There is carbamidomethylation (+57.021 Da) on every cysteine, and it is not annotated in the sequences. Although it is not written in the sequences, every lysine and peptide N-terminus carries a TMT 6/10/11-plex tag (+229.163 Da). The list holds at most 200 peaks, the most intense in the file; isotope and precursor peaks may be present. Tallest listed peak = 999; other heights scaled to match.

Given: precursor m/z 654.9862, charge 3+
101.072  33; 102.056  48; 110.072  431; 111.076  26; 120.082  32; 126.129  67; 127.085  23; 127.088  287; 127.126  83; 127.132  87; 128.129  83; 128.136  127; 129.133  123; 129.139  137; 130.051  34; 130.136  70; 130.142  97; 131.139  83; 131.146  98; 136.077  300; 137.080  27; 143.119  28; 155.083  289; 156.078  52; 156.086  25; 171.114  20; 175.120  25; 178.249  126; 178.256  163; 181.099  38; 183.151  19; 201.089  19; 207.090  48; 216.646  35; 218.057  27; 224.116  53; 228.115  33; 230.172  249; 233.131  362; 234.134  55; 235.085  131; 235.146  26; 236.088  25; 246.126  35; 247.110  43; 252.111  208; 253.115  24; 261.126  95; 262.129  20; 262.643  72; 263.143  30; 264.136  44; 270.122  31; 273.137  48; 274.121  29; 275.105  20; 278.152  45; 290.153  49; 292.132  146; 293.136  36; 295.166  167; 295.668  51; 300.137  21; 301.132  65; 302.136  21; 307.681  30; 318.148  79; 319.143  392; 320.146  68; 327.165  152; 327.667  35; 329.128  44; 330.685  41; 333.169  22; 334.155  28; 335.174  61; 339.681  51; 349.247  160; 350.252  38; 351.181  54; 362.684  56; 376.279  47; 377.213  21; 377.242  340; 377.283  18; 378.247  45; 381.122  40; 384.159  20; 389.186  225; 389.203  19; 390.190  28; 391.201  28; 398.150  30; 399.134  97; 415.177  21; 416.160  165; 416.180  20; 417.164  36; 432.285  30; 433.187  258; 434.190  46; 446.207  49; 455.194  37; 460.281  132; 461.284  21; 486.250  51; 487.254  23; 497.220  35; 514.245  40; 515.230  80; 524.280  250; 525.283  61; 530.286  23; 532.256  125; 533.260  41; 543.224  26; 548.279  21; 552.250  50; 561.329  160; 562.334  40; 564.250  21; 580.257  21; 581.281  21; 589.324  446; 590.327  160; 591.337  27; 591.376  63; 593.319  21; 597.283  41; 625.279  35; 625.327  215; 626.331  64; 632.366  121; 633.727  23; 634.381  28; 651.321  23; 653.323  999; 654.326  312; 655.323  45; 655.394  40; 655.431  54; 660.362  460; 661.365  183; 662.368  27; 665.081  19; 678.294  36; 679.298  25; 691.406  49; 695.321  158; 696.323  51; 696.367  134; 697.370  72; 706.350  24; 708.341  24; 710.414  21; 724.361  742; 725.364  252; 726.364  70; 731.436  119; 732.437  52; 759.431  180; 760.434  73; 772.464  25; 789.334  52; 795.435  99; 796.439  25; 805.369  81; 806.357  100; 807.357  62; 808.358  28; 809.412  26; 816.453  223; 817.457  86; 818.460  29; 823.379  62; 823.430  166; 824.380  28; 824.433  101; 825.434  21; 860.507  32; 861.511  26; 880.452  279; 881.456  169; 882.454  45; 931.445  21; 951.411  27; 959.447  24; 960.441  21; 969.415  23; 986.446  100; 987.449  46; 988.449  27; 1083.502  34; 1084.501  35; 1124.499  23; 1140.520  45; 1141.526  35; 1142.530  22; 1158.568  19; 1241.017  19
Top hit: FM(+15.99)EAVGPYQYVNHY, 99%
Formula: C89[13C]4H128N19[15N]O25S
Theoretical neutral mass: 1961.9185 Da
Precursor error: +9.3 ppm
Protein match: Cephalosporin hydroxylase (Dhaf_4184, B8FTV0)
Taxon: Desulfitobacterium hafniense
Cleavage: one end was not made by the enzyme
Order not shown by the fragments: H13-Y14
Marked peaks: Q immonium 101.07 | E immonium 102.06 | H immonium 110.07 | H immonium isotope 111.08 | F immonium 120.08 | tag reporter 126.13 | int GP-CO 127.09 | tag reporter 127.13 | tag reporter 127.13 | tag reporter 128.13 | tag reporter 128.14 | tag reporter 129.13 | tag reporter 129.14 | tag reporter 130.14 | tag reporter 130.14 | tag reporter 131.14 | tag reporter 131.15 | Y immonium 136.08 | Y immonium isotope 137.08 | int AV-CO 143.12 | int GP 155.08 | int GP isotope 156.09 | int AV 171.11 | int EA 201.09 | int NH-CO 224.12 | tag ion 230.17 | int PY-CO 233.13 | int PY-CO isotope 234.13 | int YV-CO 235.15 | int NH 252.11 | int NH isotope 253.12 | int PY 261.13 | int PY isotope 262.13 | int YV 263.14 | int YQ-CO 264.14 | int YQ 292.13 | int YQ isotope 293.14 | y2-H2O 301.13 | y2-H2O isotope 302.14 | int GPY 318.15 | y2 319.14 | y2 isotope 320.15 | a1 349.25 | a1 isotope 350.25 | int VNH 351.18 | b1 377.24 | b1 isotope 378.25 | int PYQ 389.19 | int PYQ isotope 390.19 | int QYV 391.20 | y3-H2O 415.18 | y3-NH3 416.16 | y3-NH3 isotope 417.16 | y3 433.19 | y3 isotope 434.19 | int GPYQ 446.21 | int YQY 455.19 | b2-CH4SO 460.28 | b2-CH4SO isotope 461.28 | y4-H2O 514.25 | y4-NH3 515.23 | b2 524.28 | b2 isotope 525.28 | y4 532.26 | y4 isotope 533.26 | int PYQY 552.25 | b3-CH4SO 589.32 | b3-CH4SO isotope 590.33 | a3 625.33 | a3 isotope 626.33 | int PYQYV 651.32 | b3 653.32 | b3 isotope 654.33 | b3 2nd isotope 655.32 | b4-CH4SO 660.36 | b4-CH4SO isotope 661.37 | b4-CH4SO 2nd isotope 662.37 | y5-NH3 678.29 | y5-NH3 isotope 679.30 | y5 695.32 | y5 isotope 696.32 | a4 696.37 | a4 isotope 697.37 | b4-H2O 706.35 | b4 724.36 | b4 isotope 725.36 | b4 2nd isotope 726.36 | b5-CH4SO 759.43 | b5-CH4SO isotope 760.43 | a5 795.44 | a5 isotope 796.44 | y6-NH3 806.36 | y6-NH3 isotope 807.36 | y6-NH3 2nd isotope 808.36 | b6-CH4SO 816.45 | b6-CH4SO isotope 817.46 | b6-CH4SO 2nd isotope 818.46 | y6 823.38 | b5 823.43 | y6 isotope 824.38 | b5 isotope 824.43 | b5 2nd isotope 825.43 | b6 880.45 | b6 isotope 881.46 | b6 2nd isotope 882.45 | y7-NH3 969.42 | y7 986.45 | y7 isotope 987.45 | y7 2nd isotope 988.45 | y8 1083.50 | y8 isotope 1084.50 | y9 1140.52 | y9 isotope 1141.53 | y9 2nd isotope 1142.53

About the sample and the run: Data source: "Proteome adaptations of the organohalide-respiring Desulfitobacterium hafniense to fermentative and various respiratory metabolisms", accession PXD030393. The sample is from Desulfitobacterium hafniense DCB-2. Recorded for this sample: strain: DCB-2; material: cells; extract: OFF-Gel peptide fraction; fraction: 05. Proteolytic enzyme: trypsin. Which instrument and fragmentation? Orbitrap Fusion Lumos and HCD.